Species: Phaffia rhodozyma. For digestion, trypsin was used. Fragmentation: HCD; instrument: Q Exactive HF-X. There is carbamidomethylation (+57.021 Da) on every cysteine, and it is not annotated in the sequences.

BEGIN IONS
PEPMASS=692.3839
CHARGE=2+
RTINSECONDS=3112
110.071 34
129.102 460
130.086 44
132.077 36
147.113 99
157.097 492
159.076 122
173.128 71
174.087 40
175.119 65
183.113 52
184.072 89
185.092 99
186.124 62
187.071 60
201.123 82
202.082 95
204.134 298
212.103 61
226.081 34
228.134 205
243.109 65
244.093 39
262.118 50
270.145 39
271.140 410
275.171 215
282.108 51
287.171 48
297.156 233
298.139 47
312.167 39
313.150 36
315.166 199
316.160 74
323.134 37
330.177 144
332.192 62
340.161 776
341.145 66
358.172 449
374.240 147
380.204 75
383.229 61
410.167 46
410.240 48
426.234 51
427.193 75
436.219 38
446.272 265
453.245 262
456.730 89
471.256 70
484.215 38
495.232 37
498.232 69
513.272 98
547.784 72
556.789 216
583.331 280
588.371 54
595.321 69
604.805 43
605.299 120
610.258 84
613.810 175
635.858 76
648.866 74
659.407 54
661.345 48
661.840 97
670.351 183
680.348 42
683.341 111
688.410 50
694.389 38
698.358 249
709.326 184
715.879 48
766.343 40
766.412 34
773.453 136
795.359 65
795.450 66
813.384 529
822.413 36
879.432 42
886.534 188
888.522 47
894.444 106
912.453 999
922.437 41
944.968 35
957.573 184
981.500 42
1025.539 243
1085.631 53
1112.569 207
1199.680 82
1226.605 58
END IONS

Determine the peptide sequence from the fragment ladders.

The precursor ion at m/z 692.3839 carries charge 2+, so its neutral mass is 1382.753 Da.

y series (read from the C-terminus; start 19.018, water plus a proton):
y1 147.113: +128.095 = K
y2 204.134: +57.021 = G
y3 275.171: +71.037 = A
y4 374.240: +99.069 = V
y6 588.371: +214.131 = a gap, perhaps L/I + T
y7 659.407: +71.036 = A
y8 773.453: +114.046 = N
y9 886.534: +113.081 = L/I
y10 957.573: +71.039 = A
y11 1085.631: +128.058 = Q
y12 1199.680: +114.049 = N
Gap between the last y ion and the whole peptide (MH+): 184.08 = a gap, perhaps P + S

We read the b series from the N-terminus, starting from a proton (1.007):
b2 185.092: +184.085 = a gap, perhaps P + S
b4 427.193: +242.101 = a gap, perhaps N + Q
b5 498.232: +71.039 = A

From these steps alone: <184.085>NQALNA<214.131>VAGK. L stands for leucine or isoleucine, which have the same mass.

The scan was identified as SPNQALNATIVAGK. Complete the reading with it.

SP accounts for the 184.085 gap (calc. 184.085).
TI accounts for the 214.131 gap (calc. 214.132).
Peptide mass: 1382.752 Da (calculated).

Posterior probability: 99%
Labelled peaks: y1-H2O (129.10), y1-NH3 (130.09), y1 (147.11), a2 (157.10), b2 (185.09), y2-H2O (186.12), y2 (204.13), internal VAG (228.13), a3 (271.14), y3 (275.17), b3-NH3 (282.11), internal PNQ (340.16), y4 (374.24), b4-NH3 (410.17), b4 (427.19), b5 (498.23), y6 (588.37), y13++ (648.87), y7 (659.41), y8 (773.45), b9-H2O (879.43), y9 (886.53), y10 (957.57), y11 (1085.63), y12 (1199.68)